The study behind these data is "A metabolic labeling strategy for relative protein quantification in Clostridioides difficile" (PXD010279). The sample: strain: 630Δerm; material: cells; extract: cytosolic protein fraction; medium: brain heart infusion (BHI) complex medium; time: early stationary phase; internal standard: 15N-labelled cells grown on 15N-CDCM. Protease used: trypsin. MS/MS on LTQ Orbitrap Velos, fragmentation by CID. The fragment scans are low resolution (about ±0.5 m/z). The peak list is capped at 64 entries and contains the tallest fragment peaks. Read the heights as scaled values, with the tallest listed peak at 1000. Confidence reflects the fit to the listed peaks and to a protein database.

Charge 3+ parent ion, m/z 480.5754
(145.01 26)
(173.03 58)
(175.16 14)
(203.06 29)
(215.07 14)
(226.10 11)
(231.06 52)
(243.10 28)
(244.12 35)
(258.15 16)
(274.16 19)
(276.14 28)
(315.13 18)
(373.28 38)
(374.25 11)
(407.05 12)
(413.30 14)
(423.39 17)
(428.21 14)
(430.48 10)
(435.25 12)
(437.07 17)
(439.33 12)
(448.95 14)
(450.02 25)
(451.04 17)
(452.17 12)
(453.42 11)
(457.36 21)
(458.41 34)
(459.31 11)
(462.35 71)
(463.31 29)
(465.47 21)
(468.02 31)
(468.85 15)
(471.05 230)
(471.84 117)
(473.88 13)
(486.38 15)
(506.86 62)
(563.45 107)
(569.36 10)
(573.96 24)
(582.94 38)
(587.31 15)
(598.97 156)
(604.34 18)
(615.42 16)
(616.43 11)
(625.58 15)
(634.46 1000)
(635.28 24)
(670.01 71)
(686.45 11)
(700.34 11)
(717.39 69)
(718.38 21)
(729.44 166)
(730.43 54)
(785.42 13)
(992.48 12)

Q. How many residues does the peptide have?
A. 13 residues in total.

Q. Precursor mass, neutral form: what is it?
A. By the relation M = (m/z − 1.00728) × 3, M is 1438.704 Da.

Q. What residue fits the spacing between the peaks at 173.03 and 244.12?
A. A difference of 71.09 is observed; it matches alanine (A), residue mass 71.04.

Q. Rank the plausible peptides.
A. TAAAIIEQHNDEK (0.99)

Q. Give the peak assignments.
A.
m/z 145.01: a2
m/z 173.03: b2
m/z 244.12: b3
m/z 276.14: y2
m/z 373.28: y3-H2O
m/z 374.25: y3-H2O+i
m/z 450.02: y7^2
m/z 506.86: y8^2
m/z 563.45: y9^2
m/z 582.94: b11^2
m/z 598.97: y10^2
m/z 634.46: y11^2
m/z 670.01: y12^2